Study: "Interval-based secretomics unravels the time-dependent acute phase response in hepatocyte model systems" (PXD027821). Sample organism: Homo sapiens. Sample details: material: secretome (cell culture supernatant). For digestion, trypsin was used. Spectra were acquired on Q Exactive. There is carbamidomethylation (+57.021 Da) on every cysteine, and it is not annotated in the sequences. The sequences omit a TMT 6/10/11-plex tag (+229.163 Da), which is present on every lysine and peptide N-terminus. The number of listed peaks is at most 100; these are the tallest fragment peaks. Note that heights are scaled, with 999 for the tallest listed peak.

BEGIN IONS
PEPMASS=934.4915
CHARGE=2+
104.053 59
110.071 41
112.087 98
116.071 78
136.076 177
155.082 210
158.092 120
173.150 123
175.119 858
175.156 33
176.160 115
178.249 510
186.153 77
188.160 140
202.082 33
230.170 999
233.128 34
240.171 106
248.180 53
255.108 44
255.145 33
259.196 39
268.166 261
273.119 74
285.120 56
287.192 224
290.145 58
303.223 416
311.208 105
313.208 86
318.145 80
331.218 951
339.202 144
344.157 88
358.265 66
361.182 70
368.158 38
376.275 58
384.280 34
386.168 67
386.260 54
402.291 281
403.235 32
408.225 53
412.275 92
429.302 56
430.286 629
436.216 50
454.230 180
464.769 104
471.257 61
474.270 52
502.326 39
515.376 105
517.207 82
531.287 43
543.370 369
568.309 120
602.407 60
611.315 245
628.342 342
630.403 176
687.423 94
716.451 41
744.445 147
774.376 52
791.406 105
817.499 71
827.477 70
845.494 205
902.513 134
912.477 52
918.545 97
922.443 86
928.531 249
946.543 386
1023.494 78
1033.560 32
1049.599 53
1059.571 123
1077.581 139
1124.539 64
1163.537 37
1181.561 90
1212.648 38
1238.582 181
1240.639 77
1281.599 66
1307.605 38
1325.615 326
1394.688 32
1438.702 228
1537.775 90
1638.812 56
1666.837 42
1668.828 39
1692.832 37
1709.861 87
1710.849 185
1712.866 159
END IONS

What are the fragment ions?
y1 (175.119) | y2 (290.145) | y3 (361.182) | y4 (474.270) | y5 (531.287) | y6 (628.342) | y7 (791.406) | y8 (922.443) | y9 (1023.494) | y10 (1124.539) | y11 (1181.561) | y12 (1238.582) | y13 (1325.615) | y14 (1438.702) | y15 (1537.775) | b1 (331.218) | b2 (430.286) | b3 (543.370) | b4 (630.403) | b5 (687.423) | b6 (744.445) | b7 (845.494) | b8 (946.543) | b9 (1077.581) | b10 (1240.639) | y1-17 (158.092) | y2-17 (273.119) | y3-17 (344.157) | y6-17 (611.315) | y7-17 (774.376) | y13-18 (1307.605) | b2-18 (412.275) | b7-18 (827.477) | b8-18 (928.531) | b9-18 (1059.571) | a1 (303.223) | a2 (402.291) | a3 (515.376) | a4 (602.407) | a6 (716.451) | a7 (817.499) | a8 (918.545) | a10 (1212.648) | int(PG) (155.082) | int(SGG) (202.082) | int(PGI) (268.166) | int(YPG) (318.145) | int(PGIA) (339.202) | int(PGIAD) (454.230) | imm M (104.053) | imm R-17 (112.087) | imm Y (136.076) | intact tag (230.170)

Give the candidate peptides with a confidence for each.
TVLSGGTTMYPGIADR [99%]